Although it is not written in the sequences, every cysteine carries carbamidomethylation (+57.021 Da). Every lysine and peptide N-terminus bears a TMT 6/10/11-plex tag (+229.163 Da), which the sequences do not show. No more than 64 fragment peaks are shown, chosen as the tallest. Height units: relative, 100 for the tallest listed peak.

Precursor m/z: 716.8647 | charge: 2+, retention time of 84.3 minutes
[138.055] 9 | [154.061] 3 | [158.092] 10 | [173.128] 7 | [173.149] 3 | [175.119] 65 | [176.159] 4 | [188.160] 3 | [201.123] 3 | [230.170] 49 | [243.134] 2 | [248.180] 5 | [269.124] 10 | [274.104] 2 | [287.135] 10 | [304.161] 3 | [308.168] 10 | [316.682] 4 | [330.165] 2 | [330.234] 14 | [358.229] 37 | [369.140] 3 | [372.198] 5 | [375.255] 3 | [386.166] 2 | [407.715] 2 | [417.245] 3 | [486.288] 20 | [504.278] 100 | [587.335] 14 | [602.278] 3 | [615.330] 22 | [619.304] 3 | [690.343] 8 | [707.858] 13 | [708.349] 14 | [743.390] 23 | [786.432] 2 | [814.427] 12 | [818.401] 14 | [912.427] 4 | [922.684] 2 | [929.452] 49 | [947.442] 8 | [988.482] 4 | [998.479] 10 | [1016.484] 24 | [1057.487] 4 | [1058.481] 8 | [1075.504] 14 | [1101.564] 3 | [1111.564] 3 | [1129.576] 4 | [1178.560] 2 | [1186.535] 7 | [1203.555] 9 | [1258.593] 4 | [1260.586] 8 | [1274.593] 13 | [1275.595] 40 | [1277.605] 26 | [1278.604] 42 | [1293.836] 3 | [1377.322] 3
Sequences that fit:
  QQEQADSLER | almost certain
PTMs: only the fixed ones
Chemical formula: C55[13C]4H98N17[15N]O23
Intensity explained: 72%
Backbone bonds with an ion: 9 of 9
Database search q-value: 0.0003
Source protein: Nuclear mitotic apparatus protein 1 (NUMA1, Q14980)
Position in protein: 1139-1148
Taxon: Homo sapiens
Ions assigned: 158.09 [y1-NH3], 173.13 [internal SL-CO], 175.12 [y1], 201.12 [internal SL], 230.17 [whole tag], 243.13 [internal LE], 274.10 [internal ADS], 287.14 [y2-NH3], 304.16 [y2], 330.17 [internal SLE], 330.23 [a1], 358.23 [b1], 386.17 [internal QEQ], 417.25 [y3], 486.29 [b2], 504.28 [y4], 587.34 [a3], 602.28 [y5-NH3], 615.33 [b3], 619.30 [y5], 690.34 [y6], 707.86 [precursor-H2O++], 708.35 [precursor-NH3++], 743.39 [b4], 786.43 [a5], 814.43 [b5], 818.40 [y7], 912.43 [b6-NH3], 929.45 [b6], 947.44 [y8], 998.48 [b7-H2O], 1016.48 [b7], 1057.49 [y9-H2O], 1058.48 [y9-NH3], 1075.50 [y9], 1111.56 [b8-H2O], 1129.58 [b8]

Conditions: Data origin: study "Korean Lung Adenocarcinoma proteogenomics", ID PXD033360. Organism(s): Homo sapiens. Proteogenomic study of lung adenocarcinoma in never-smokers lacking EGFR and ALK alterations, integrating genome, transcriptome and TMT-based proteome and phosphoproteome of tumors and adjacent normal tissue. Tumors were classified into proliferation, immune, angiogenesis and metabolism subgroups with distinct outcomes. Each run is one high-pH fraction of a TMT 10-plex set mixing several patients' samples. The digesting enzyme was trypsin. Fragmentation: HCD; instrument: Q Exactive.